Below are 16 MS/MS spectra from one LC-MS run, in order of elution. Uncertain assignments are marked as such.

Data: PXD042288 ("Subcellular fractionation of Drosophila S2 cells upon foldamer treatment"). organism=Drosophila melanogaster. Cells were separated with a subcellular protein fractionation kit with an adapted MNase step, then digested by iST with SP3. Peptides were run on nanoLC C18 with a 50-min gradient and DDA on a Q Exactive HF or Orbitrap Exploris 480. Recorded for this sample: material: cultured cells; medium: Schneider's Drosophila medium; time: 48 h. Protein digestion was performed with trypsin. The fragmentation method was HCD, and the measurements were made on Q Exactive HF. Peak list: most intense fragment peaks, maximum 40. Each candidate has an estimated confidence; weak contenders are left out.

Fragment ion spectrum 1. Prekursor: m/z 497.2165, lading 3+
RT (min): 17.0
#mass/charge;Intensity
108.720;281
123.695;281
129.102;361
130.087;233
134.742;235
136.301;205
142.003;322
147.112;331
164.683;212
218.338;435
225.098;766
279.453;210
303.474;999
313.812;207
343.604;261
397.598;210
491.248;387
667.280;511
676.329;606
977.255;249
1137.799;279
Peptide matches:
  SHPGSSNM(ox)GQDSAAK: 90%
Mods: oxidation on M8
Cleavages seen: 5 of 14
Protein: ethanolamine-phosphate cytidylyltransferase (Pect, Q9VK25)
Order not fixed by the main ion series: S1-H2, P3-N7, G9-Q10, D11-A14
Marked peaks:
225.098: b(2)+
676.329: y(7)+
667.280: b(7)+
491.248: y(5)+
129.102: y(1)-H2O+
147.112: y(1)+
130.087: y(1)-NH3+

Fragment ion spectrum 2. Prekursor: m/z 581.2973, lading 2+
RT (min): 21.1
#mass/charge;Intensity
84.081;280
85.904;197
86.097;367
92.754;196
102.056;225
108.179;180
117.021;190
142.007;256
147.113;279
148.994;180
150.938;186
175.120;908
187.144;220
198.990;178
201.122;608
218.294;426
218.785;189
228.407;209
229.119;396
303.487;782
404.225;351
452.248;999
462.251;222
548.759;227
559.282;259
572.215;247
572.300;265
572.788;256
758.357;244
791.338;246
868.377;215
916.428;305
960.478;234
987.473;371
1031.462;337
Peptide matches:
  ITREEESAAR: 65%
Marked peaks:
175.120: y(1)+
987.473: b(9)+
86.097: imm L/I
404.225: y(4)+
1031.462: y(9)-NH3+
916.428: b(8)+
572.300: p-H2O++
572.788: p-NH3++
791.338: y(7)+
758.357: b(6)+
102.056: imm E
187.144: a(2)+

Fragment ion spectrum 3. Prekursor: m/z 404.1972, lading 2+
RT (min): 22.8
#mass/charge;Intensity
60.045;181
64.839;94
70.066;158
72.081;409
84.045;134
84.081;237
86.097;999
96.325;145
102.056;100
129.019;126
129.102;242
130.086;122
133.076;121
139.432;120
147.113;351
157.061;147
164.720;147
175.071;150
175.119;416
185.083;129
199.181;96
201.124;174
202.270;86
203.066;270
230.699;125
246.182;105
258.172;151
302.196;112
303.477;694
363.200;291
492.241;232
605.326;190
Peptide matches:
  SDLESTR: 75%
Marked peaks:
86.097: imm L/I
175.119: y(1)+
363.200: y(3)+
203.066: b(2)+
492.241: y(4)+
605.326: y(5)+
60.045: a(1)+
175.071: a(2)+
84.045: imm E-H2O
102.056: imm E

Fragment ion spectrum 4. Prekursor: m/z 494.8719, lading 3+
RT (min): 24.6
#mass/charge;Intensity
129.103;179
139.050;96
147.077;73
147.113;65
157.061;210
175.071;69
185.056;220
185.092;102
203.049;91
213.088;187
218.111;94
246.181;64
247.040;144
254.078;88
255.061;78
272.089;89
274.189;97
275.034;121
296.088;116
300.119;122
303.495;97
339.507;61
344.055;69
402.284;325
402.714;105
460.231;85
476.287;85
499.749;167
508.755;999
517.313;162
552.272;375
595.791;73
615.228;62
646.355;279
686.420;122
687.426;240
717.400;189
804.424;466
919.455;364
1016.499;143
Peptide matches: unassigned

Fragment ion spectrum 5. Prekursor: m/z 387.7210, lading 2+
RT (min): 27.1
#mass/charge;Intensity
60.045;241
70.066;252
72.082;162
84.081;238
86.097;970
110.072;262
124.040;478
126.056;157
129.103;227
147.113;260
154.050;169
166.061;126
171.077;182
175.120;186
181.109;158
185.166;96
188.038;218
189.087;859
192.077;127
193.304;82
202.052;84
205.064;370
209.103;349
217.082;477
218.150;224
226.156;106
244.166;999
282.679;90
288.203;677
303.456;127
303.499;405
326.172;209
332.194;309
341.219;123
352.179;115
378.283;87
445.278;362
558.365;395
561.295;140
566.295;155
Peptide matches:
  SEILNAK: 90%
Mods: none
Cleavages seen: 5 of 6
Protein: GH12023p (Dmel\CG10286, Q9VI15)
Order not fixed by the main ion series: S1-E2
Marked peaks:
86.097: imm L/I
189.087: a(2)+
217.082: b(2)+
558.365: y(5)+
445.278: y(4)+
332.194: y(3)+
147.113: y(1)+
60.045: a(1)+
84.081: imm K-NH3
129.103: y(1)-H2O+
218.150: y(2)+
341.219: int ILN

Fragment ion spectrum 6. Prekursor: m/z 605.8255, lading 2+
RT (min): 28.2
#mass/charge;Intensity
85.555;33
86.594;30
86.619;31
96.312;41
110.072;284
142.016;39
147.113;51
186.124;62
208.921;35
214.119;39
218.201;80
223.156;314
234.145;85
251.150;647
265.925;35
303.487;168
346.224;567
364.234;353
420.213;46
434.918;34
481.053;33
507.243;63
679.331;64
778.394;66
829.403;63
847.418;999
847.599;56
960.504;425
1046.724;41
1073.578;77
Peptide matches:
  LHLDDNKIDK: 45%
Marked peaks:
847.418: y(7)+
251.150: b(2)+
346.224: b(3)-H2O+
960.504: y(8)+
364.234: b(3)+
223.156: a(2)+
110.072: imm H
829.403: y(7)-H2O+
147.113: y(1)+

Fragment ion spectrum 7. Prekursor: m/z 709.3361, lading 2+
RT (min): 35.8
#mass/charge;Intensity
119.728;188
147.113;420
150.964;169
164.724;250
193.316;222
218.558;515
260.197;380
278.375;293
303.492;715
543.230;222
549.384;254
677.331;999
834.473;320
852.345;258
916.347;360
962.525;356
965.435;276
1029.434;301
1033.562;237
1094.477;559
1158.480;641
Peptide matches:
  (pyro)-QQM(ox)RDEELELK: 95%
Mods: cyclisation to pyroglutamate on the N-terminus and oxidation on M3
Cleavages seen: 5 of 10
Protein: AT07420p (Dmel\CG14480, Q7JWU9)
Order not fixed by the main ion series: Q1-R4, D5-E7
Marked peaks:
1158.480: b(9)+
1094.477: b(9)-CH4SO+
147.113: y(1)+
260.197: y(2)+
916.347: b(7)+
1029.434: b(8)+
965.435: b(8)-CH4SO+
852.345: b(7)-CH4SO+
543.230: b(4)+

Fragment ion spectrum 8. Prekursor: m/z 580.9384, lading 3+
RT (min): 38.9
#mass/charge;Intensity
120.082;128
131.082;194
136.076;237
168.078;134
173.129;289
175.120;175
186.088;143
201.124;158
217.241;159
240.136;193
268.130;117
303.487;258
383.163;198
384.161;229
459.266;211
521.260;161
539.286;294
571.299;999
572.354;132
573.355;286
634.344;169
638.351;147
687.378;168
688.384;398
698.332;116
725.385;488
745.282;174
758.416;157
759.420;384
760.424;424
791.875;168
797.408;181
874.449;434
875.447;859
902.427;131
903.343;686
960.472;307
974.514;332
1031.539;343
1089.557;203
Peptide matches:
  SADGRGDEDISVSSAFK: 85%
Mods: none
Cleavages seen: 5 of 16
Protein: Geranylgeranyl transferase type-1 subunit beta (betaggt-I, Q24172)
Order not fixed by the main ion series: S1-A2, D3-D9, S13-K17
Marked peaks:
903.343: b(9)+
725.385: y(7)+
539.286: y(5)+
131.082: a(2)+
791.875: y(15)++
638.351: y(6)+
120.082: imm F

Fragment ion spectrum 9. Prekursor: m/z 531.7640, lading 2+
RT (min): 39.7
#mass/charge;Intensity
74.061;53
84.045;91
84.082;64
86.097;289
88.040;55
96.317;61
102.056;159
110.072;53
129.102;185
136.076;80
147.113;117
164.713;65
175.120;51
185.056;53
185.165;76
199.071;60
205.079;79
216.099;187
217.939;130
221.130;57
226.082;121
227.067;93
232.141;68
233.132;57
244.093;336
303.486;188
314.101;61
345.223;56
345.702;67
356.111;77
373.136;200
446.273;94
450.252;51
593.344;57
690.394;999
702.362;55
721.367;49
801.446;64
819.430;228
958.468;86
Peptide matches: none found

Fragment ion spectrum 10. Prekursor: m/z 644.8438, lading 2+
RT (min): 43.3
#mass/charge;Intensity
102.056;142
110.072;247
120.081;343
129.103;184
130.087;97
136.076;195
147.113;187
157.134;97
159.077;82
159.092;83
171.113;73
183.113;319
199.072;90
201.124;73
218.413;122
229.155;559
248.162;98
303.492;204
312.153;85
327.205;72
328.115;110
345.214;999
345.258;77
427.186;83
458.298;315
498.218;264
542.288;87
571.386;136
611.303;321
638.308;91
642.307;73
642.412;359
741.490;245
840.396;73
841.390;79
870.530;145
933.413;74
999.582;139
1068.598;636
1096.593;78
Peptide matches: no reliable match

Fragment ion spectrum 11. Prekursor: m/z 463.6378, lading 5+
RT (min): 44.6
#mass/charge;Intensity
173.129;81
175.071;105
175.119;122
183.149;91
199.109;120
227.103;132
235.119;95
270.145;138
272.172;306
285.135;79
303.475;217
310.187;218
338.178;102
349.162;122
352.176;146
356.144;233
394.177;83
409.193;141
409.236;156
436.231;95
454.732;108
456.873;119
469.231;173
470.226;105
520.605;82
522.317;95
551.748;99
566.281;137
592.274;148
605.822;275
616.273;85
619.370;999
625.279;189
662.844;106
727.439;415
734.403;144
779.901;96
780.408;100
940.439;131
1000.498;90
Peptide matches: no peptide assigned

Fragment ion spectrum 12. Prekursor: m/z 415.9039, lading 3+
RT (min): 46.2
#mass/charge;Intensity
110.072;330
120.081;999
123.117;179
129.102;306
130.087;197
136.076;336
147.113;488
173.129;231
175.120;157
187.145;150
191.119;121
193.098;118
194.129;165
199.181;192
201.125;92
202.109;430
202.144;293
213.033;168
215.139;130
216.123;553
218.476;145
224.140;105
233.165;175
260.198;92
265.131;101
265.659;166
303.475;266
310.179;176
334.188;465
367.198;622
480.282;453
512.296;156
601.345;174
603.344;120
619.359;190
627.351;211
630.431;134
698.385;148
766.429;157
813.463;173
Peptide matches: no confident match

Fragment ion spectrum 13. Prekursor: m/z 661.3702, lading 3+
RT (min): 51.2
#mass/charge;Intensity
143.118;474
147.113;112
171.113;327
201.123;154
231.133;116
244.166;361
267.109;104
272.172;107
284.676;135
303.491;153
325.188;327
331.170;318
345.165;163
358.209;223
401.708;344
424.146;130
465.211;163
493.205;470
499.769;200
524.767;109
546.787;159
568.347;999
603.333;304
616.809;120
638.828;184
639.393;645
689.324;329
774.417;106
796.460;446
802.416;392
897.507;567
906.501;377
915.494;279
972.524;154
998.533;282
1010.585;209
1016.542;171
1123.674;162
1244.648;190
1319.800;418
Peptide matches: not identified

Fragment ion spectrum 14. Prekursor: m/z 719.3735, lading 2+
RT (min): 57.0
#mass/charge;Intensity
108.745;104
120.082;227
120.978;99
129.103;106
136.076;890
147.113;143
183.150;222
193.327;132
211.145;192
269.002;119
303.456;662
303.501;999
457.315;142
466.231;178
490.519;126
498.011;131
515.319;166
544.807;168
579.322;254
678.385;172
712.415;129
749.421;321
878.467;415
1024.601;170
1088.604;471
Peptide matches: unidentified

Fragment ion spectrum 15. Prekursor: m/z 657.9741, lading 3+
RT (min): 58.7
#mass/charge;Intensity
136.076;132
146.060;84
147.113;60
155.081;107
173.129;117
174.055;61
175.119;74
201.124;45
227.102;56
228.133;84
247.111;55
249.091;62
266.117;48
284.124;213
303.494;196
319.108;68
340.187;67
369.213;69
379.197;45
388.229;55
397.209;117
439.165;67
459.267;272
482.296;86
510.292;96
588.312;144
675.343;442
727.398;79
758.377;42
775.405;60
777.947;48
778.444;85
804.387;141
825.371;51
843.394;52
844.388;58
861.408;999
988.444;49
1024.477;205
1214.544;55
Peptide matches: none found

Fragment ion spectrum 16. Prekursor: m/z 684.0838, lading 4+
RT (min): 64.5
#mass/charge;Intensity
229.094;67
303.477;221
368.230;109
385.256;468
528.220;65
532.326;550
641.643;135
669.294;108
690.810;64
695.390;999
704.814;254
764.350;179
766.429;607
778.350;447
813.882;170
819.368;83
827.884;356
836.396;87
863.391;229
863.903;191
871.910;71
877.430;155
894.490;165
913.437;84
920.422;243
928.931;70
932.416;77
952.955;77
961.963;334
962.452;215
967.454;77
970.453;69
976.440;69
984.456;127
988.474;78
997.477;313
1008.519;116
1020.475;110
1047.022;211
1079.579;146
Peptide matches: unidentified